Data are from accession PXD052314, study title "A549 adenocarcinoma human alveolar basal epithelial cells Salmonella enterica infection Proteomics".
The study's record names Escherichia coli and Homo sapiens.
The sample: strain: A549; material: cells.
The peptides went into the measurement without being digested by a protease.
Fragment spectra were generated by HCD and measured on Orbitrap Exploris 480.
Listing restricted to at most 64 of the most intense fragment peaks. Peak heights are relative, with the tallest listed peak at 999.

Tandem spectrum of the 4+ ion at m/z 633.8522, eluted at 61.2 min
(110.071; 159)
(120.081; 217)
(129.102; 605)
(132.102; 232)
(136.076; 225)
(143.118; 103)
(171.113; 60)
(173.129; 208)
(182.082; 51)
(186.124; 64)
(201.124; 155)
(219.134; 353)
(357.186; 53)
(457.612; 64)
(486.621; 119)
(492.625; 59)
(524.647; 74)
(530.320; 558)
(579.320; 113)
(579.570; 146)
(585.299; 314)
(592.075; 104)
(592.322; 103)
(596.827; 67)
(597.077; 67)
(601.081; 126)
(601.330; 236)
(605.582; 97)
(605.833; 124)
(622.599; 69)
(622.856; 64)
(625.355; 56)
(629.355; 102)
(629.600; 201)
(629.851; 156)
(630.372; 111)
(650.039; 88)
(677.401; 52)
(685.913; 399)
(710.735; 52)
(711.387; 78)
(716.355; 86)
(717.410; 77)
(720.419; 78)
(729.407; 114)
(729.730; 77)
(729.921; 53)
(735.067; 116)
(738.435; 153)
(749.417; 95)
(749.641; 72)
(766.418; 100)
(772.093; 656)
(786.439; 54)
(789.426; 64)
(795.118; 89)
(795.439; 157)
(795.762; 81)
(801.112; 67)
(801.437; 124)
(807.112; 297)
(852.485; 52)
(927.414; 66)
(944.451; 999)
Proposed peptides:
1) RAEIDMLDIRAHFKRLYGKSL - 90%
PTMs: none | Mass error: +0.1 ppm | Share of listed intensity explained: 48% | Source protein: Annexin A4 (ANXA4, P09525) | Position in protein: 275-295 | Organism: Homo sapiens | Measured neutral mass: 2531.380 Da | Order not fixed by the main ion series: R1-E3, I4-D5, M6-L7, R10-K19
Peak labels:
(110.071; 159) imm. H
(120.081; 217) imm. F
(129.102; 605) n/a
(132.102; 232) y1+
(136.076; 225) imm. Y
(143.118; 103) n/a
(171.113; 60) n/a
(173.129; 208) n/a
(182.082; 51) n/a
(186.124; 64) int(GK)
(201.124; 155) y2-H2O+
(219.134; 353) y2+
(357.186; 53) b3+
(457.612; 64) n/a
(486.621; 119) n/a
(492.625; 59) y12+++
(524.647; 74) n/a
(530.320; 558) y13+++
(579.320; 113) n/a
(579.570; 146) n/a
(585.299; 314) b5+
(592.075; 104) n/a
(592.322; 103) n/a
(596.827; 67) n/a
(597.077; 67) n/a
(601.081; 126) n/a
(601.330; 236) n/a
(605.582; 97) n/a
(605.833; 124) n/a
(622.599; 69) n/a
(622.856; 64) n/a
(625.355; 56) n/a
(629.355; 102) p-H2O++++
(629.600; 201) p-NH3++++
(629.851; 156) p-NH3++++ isotope
(630.372; 111) n/a
(650.039; 88) y16+++
(677.401; 52) n/a
(685.913; 399) n/a
(710.735; 52) n/a
(711.387; 78) n/a
(716.355; 86) n/a
(717.410; 77) n/a
(720.419; 78) n/a
(729.407; 114) n/a
(729.730; 77) n/a
(729.921; 53) y12-NH3++
(735.067; 116) n/a
(738.435; 153) y12++
(749.417; 95) n/a
(749.641; 72) n/a
(766.418; 100) n/a
(772.093; 656) b19+++
(786.439; 54) n/a
(789.426; 64) n/a
(795.118; 89) n/a
(795.439; 157) n/a
(795.762; 81) n/a
(801.112; 67) n/a
(801.437; 124) n/a
(807.112; 297) n/a
(852.485; 52) y14++
(927.414; 66) n/a
(944.451; 999) b8+